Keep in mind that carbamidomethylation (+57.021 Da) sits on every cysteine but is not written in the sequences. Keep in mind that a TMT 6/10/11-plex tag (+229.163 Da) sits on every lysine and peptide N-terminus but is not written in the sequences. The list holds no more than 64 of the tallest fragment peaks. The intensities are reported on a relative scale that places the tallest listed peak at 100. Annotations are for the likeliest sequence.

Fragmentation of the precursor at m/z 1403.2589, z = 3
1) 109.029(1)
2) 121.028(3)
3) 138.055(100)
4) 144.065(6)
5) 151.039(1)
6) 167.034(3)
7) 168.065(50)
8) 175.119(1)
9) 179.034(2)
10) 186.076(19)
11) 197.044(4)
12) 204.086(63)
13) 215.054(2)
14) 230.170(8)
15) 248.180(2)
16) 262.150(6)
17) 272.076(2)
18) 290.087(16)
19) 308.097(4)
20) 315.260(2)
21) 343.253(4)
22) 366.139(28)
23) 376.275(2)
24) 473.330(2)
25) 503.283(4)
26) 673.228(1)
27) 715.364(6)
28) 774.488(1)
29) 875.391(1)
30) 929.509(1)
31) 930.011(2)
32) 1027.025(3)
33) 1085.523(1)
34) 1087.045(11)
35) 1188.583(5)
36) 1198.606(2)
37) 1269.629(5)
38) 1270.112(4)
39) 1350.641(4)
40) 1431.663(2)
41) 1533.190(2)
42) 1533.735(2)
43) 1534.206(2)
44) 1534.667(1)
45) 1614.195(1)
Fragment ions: y1 = 175.119; y2 = 262.150; b1 = 343.253; b2 = 503.283; b4 = 715.364; b5 = 875.391; b7 = 1085.523; b8 = 1198.606; b9 = 1269.629; a1 = 315.260; HexNAc fragment oxonium = 138.055; HexNAc fragment oxonium = 144.065; HexNAc-2H2O oxonium = 168.065; HexNAc-H2O oxonium = 186.076; HexNAc oxonium = 204.086; NeuGc-H2O oxonium = 290.087; NeuGc oxonium = 308.097; HexHexNAc oxonium = 366.139; Y1++ = 1087.045; Y2++ = 1188.583; Y4++ = 1350.641; Y5++ = 1431.663; tag ion = 230.170
Likeliest peptide: LCPDCPLLAPLN[+2236.7623]DSR picked at isotope +1 [90%]
Modifications: an N-glycan of composition HexNAc4Hex5NeuGc2 on N12
Cleavages seen: 9 of 14
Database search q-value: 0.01
Protein's organism: Bos taurus

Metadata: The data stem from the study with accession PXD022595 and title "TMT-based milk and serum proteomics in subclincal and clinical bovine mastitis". The sample was obtained from Bos taurus. Experimental condition: material: serum. Enzyme used for proteolysis: trypsin. Acquired on Q Exactive.